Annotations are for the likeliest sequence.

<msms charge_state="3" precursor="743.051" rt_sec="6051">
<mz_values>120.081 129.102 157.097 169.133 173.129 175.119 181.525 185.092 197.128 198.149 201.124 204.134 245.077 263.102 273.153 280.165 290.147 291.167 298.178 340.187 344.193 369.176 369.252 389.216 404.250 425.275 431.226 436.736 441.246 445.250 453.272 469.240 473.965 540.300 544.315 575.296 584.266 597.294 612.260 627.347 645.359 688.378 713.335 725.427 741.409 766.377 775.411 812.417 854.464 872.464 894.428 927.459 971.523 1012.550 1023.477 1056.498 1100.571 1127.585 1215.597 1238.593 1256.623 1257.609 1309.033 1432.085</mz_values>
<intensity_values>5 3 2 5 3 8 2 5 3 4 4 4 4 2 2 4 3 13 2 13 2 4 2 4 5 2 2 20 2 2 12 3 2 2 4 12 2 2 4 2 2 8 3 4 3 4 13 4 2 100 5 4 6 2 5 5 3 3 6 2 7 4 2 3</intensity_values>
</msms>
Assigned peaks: 872.464 = y7 | 436.736 = y7 2+ | 775.411 = y6 | 575.296 = y4 | 175.119 = y1 | 688.378 = y5 | 1256.623 = b13 | 971.523 = y8 | 1215.597 = y10 | 169.133 = internal PV-CO | 185.092 = internal SP | 120.081 = Imm-F | 245.077 = internal DE | 544.315 = b5 | 389.216 = y3 | 280.165 = b3-H2O | 201.124 = b2 | 369.176 = internal PGVD | 1100.571 = y9 | 173.129 = a2 | 129.102 = internal GV-CO | 1127.585 = b12 | 290.147 = y2 | 197.128 = internal PV | 597.294 = internal PGVDEV | 298.178 = b3 | 157.097 = internal GV | 854.464 = y7-H2O | 645.359 = b6 | 1238.593 = b13-H2O | 1012.550 = b11 | 627.347 = b6-H2O
Proposed peptide: LSPVFTGGPGVDEVPSIWVDR (0.99)
PTMs: none | Calculated mass: 2226.1321 Da

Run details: Material from Lathyrus oleraceus was analysed. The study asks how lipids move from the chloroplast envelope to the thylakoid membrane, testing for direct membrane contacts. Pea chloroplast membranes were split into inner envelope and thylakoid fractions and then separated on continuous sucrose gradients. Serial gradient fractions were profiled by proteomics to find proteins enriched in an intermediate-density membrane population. Digestion protease: trypsin. Recorded on Orbitrap Eclipse.